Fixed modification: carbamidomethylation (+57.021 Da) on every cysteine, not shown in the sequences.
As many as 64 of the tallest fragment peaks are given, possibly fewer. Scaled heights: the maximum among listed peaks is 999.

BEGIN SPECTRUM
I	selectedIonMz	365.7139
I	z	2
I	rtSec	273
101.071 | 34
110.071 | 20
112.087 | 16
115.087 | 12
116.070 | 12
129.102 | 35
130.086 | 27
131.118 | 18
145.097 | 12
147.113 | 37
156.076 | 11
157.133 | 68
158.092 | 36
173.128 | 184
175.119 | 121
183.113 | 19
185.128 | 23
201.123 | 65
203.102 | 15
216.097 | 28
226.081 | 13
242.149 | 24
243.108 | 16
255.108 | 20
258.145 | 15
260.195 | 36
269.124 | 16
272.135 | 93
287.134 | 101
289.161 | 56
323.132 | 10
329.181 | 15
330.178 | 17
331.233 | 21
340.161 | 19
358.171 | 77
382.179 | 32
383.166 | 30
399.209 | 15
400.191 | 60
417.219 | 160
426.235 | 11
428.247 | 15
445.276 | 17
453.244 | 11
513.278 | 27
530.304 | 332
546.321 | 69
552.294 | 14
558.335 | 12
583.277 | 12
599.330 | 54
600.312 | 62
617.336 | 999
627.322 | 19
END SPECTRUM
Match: LSLGAGGR (prob. 0.95)
Modified residues: none | Formula: C30H55N11O10 | Bonds covered: 5 of 7 | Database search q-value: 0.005
Assignments: 175.119 -> y1, 289.161 -> y3, 417.219 -> y5, 530.304 -> y6, 617.336 -> y7, 201.123 -> b2, 158.092 -> y1-NH3, 272.135 -> y3-NH3, 400.191 -> y5-NH3, 513.278 -> y6-NH3, 599.330 -> y7-H2O, 600.312 -> y7-NH3, 183.113 -> b2-H2O, 173.128 -> a2, 242.149 -> internal LGA, 243.108 -> internal GAGG, 258.145 -> internal SLG, 329.181 -> internal SLGA, 112.087 -> immonium R-NH3

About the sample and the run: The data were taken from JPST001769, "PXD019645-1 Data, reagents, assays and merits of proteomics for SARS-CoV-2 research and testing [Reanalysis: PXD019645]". Peptides were generated by digestion with trypsin. Data were collected on Orbitrap Fusion Lumos.